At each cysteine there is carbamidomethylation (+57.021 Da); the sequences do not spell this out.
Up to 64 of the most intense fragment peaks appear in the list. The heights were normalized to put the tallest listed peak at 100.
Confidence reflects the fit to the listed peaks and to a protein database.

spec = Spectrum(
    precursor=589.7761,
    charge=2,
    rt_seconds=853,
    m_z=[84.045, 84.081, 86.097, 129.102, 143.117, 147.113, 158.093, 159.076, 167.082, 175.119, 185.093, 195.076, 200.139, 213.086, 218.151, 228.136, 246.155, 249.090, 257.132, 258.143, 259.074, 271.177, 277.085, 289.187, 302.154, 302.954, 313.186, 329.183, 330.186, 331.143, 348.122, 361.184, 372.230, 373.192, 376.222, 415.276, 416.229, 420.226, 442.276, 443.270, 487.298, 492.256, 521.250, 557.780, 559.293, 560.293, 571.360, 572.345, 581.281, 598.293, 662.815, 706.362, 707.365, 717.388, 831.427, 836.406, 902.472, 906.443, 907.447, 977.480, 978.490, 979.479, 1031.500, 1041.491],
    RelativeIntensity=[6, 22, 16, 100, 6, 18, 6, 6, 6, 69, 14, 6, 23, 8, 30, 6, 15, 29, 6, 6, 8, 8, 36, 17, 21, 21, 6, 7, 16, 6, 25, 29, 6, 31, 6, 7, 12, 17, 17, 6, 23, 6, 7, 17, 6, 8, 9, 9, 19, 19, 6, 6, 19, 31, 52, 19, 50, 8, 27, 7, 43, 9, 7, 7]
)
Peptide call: M[+15.9949]EANETAAVAR
Reliability: almost certain, 99%
Other contenders: none found
Modifications: oxidation on M1
Monoisotopic mass: 1177.5397 Da
Backbone bonds with an ion: 7 of 10
From protein: Peptidase (FRAAL1204, Q0RRF3)
Residues: 1-11
Residues the ladder does not order: E5-T6, A7-V9
Peak identities: 84.045 is imm E-H2O; 158.093 is y1-NH3; 175.119 is y1; 213.086 is b2-CH4SO; 246.155 is y2; 249.090 is a2; 259.074 is b2-H2O; 277.085 is b2; 313.186 is internal-AAVA; 348.122 is b3; 487.298 is y5; 557.780 is prec-CH4SO^2+; 717.388 is y7; 831.427 is y8; 902.472 is y9; 1031.500 is y10

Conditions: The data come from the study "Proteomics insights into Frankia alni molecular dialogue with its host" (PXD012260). Sample from Frankia alni ACN14a. Recorded for this sample: strain: ACN14a. Protease: trypsin. Instrument for these spectra: Q Exactive.